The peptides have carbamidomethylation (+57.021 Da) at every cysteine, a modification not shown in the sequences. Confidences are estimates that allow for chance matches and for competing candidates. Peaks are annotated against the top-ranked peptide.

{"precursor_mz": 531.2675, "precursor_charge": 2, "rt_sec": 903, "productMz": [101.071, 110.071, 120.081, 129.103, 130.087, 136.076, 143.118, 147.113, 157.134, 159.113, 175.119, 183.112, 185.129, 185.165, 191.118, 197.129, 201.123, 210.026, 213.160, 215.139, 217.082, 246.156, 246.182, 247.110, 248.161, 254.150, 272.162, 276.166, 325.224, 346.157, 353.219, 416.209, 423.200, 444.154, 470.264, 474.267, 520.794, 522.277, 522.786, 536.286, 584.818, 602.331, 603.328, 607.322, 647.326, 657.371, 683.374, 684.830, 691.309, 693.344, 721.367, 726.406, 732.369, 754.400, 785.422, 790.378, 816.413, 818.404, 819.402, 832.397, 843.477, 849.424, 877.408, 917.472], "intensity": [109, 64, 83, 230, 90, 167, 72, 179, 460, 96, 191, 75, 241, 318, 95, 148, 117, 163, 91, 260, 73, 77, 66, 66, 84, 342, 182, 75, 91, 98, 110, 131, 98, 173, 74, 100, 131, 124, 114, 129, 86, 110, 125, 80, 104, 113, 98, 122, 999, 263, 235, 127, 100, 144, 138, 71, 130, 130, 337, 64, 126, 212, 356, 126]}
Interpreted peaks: 129.103 (y1-H2O), 130.087 (y1-NH3), 147.113 (y1), 157.134 (a2), 185.129 (b2), 248.161 (y2), 254.150 (b3-H2O), 272.162 (b3), 346.157 (y6++), 353.219 (b4-H2O), 444.154 (PCAD internal), 691.309 (y6), 790.378 (y7), 877.408 (y8)
Sequence: ALSVPCADTK
Est. probability: 99%
Elemental formula: C44H76N12O16S
Calculated monoisotopic mass: 1060.5223 Da
Precursor error: -1.7 ppm
Species: Vibrio cholerae
Order not shown by the fragments: A1-L2, P5-D8
Probable second peptide in the scan: VLQNALM(+15.99)TR (2+, m/z 531.29): 175.119 (y1), 213.160 (b2), 276.166 (y2), 423.200 (y3), 536.286 (y4), 607.322 (y5), 721.367 (y6), 849.424 (y7)

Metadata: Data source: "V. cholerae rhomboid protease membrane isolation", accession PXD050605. Taxonomy: Vibrio cholerae O1 biovar El Tor str. N16961. Membrane fractions of Vibrio cholerae wild type, a glpG deletion mutant and an rssP insertion mutant were compared by label-free proteomics. The aim was to find proteins that need the rhomboid proteases GlpG or RssP for membrane localization. Sample conditions: strain: N16961; material: membrane fraction; fraction: gel band 10. Cleavage enzyme: trypsin. The data come from Orbitrap Fusion Lumos.